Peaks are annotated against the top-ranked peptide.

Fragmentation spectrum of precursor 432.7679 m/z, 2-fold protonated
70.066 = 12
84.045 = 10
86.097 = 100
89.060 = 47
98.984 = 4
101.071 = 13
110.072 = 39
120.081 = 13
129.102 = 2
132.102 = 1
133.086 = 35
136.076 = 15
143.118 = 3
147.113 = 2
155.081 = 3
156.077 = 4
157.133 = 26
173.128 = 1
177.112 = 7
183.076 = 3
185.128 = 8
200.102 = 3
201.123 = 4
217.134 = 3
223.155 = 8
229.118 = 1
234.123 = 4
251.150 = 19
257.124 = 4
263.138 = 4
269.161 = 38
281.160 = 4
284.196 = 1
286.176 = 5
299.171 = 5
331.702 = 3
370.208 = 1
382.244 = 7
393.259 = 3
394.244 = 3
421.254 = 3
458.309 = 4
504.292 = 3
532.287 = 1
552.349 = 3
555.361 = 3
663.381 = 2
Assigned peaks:
ion	m/z
y1	132.10
y2	269.16
y3	382.24
y5	552.35
b2	185.13
b4	370.21
y2-H2O	251.15
y6-NH3	663.38
a2	157.13
internal AQ	200.10
internal AQG	257.12
internal GLL	284.20
internal QGL	299.17
internal GLLH	421.25
imm(Q-NH3)	84.05
imm(L/I)	86.10
imm(Q)	101.07
imm(H)	110.07
Rank 1: LAQGLLHL (very high)
PTMs: none
Precursor error: -1.9 ppm
Matched intensity: 58%
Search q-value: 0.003
From protein: 26S proteasome regulatory subunit RPN1 (RPN1, P38764)
Position in protein: 850-857
Protein's organism: Saccharomyces cerevisiae
Residues the ladder does not order: L1-A2

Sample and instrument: The sample analysed here came from Saccharomyces cerevisiae. Baker's yeast strains (wild type, RPN4 deletion, and reduced-proteasome PRE1 promoter mutant) were exposed briefly to ethanol. The proteomes were compared to see how the ubiquitin-proteasome system and Rpn4 shape the ethanol stress response. The sample: medium: YPD. Proteins were digested with trypsin. Recorded on Q Exactive HF.